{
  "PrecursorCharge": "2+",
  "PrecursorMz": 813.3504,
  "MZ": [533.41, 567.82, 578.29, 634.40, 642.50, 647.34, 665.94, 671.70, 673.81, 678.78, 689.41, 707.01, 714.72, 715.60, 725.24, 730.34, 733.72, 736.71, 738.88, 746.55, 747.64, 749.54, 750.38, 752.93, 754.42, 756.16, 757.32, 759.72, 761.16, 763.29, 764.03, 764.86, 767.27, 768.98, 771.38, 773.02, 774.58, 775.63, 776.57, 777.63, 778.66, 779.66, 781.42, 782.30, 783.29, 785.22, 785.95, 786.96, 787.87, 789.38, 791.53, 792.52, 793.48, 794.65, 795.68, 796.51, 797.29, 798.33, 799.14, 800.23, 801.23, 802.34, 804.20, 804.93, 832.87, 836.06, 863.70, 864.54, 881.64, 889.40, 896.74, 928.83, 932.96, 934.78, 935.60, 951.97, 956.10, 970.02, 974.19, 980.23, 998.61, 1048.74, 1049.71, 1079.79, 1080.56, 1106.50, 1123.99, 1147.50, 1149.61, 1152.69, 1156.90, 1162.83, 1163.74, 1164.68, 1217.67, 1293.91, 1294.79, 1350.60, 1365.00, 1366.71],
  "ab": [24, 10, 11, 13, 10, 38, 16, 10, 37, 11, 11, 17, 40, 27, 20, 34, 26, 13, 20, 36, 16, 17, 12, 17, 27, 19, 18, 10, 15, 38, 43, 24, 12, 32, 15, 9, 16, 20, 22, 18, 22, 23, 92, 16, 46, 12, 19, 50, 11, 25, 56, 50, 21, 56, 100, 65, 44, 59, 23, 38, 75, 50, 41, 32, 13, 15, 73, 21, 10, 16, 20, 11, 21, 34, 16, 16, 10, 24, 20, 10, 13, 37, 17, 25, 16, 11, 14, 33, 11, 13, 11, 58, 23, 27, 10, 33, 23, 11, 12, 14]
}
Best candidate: M[Oxidation]NAMNNASENASDLK [0.50]; else MNAM[Oxidation]NNASENASDLK [0.45]
Annotation for the first candidate: 863.70 -> y8, 1162.83 -> y11, 647.34 -> y6 or y12²⁺, 1048.74 -> y10, 934.78 -> y9, 1293.91 -> y12, 1164.68 -> b11, 533.41 -> y5, 1163.74 -> y11 13C, 1294.79 -> y12 13C, 776.57 -> y7, 864.54 -> y8 13C, 1049.71 -> y10 13C, 935.60 -> y9 13C, 1366.71 -> b13, 1365.00 -> y13, 578.29 -> b5

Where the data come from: Source organism: Selaginella moellendorffii. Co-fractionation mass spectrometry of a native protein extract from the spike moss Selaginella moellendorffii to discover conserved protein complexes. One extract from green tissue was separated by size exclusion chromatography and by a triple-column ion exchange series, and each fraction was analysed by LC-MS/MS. Experimental condition: run type: fraction series; material: green tissue; extract: native protein extract, size exclusion chromatography; fraction: SEC fraction 06. Peptides were generated by digestion with trypsin. Mass spectrometer used: Orbitrap Fusion Lumos. The fragment scans are low resolution (about ±0.5 m/z).